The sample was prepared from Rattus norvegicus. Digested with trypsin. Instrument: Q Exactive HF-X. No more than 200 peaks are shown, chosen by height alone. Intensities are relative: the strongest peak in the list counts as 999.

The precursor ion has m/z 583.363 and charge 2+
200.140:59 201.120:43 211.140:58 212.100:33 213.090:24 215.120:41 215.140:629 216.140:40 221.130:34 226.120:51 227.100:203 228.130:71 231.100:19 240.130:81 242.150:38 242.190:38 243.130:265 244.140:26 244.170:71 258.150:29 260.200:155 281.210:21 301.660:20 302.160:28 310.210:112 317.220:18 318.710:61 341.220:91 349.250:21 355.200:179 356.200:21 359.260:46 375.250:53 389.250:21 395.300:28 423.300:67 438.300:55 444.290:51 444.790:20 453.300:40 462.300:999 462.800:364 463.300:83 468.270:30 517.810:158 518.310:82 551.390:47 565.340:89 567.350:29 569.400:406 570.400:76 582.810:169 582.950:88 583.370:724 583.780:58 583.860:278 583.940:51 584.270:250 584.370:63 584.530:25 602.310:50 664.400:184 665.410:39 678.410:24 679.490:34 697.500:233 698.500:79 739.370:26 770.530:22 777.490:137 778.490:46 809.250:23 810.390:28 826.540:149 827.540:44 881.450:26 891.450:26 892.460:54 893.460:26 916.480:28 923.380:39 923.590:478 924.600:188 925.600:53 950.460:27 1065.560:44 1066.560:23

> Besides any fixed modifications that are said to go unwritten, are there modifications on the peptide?
No.

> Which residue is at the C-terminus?
Lysine, K.

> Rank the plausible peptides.
LEPEKPIVLK (99%)

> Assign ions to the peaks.
260.200: y2 | 359.260: y3 | 569.400: y5 | 697.500: y6 | 349.250: y6++ | 826.540: y7 | 923.590: y8 | 462.300: y8++ | 243.130: b2 | 453.300: y8-H2O++ | 517.810: y9-H2O++ | 215.140: a2 | 227.100: int(EP) | 310.210: int(PIV) | 664.400: int(PEKPIV) | 462.800: y8++ isotope | 463.300: y8++ 2nd isotope | 518.310: y9-H2O++ isotope | 570.400: y5 isotope | 698.500: y6 isotope | 827.540: y7 isotope | 924.600: y8 isotope | 925.600: y8 2nd isotope